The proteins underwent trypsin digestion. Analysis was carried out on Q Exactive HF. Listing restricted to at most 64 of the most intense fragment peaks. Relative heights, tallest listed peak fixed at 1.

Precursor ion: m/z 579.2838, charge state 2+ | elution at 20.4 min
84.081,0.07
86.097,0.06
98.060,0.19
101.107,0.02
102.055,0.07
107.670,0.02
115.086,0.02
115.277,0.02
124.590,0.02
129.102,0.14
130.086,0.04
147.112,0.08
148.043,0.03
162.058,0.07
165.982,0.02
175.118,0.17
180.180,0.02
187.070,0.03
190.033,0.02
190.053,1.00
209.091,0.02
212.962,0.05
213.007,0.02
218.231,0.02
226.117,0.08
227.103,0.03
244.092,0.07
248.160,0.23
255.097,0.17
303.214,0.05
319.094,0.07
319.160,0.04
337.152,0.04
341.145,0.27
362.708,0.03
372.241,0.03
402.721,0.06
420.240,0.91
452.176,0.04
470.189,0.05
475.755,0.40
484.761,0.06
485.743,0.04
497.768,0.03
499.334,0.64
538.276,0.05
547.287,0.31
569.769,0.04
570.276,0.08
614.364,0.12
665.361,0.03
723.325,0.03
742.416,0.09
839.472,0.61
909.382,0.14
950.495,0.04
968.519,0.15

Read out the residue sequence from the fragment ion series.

For precursor m/z 579.2838 and charge 2+: neutral mass 1156.553 Da.

y-ion ladder, read starting at the C-terminus, from H2O plus a proton (19.018):
y1 175.118: +156.100 = R
y2 303.214: +128.096 = K
y4 499.334: +196.120 = a gap that may be P + V (this step gives no order)
y5 614.364: +115.030 = D
y6 742.416: +128.052 = Q
y7 839.472: +97.056 = P
y8 968.519: +129.047 = E
Delta mass, final y ion to intact peptide (MH+): 189.04 = M(+15.99) with the terminal +42.01

From a start of one proton (1.007), the b ions read from the N-terminal end:
b1 190.053: +189.046 = M(+15.99) with the terminal +42.01
b2 319.094: +129.041 = E

Sequence with mass gaps: (ac)-M(ox)EPQD[gap 196.120]KR.

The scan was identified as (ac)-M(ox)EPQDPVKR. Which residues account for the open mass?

The gap of 196.120 is PV, calculated 196.121.
Calculated mass 1156.555 Da; observed 1156.553 Da.

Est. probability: 0.99
Annotation:
84.081: K-17 immonium
101.107: K immonium
102.055: E immonium
162.058: a1
175.118: y1
190.053: b1
209.091: internal EP-18
226.117: internal PQ
227.103: internal EP
244.092: internal QD
255.097: b2-64
303.214: y2
319.094: b2
341.145: internal PQD
362.708: y6-18^2+
420.240: y7^2+
470.189: internal EPQD
475.755: y8-18^2+
484.761: y8^2+
499.334: y4
547.287: prec-64^2+
570.276: prec-18^2+
614.364: y5
665.361: internal PQDPVK
742.416: y6
839.472: y7
950.495: y8-18
968.519: y8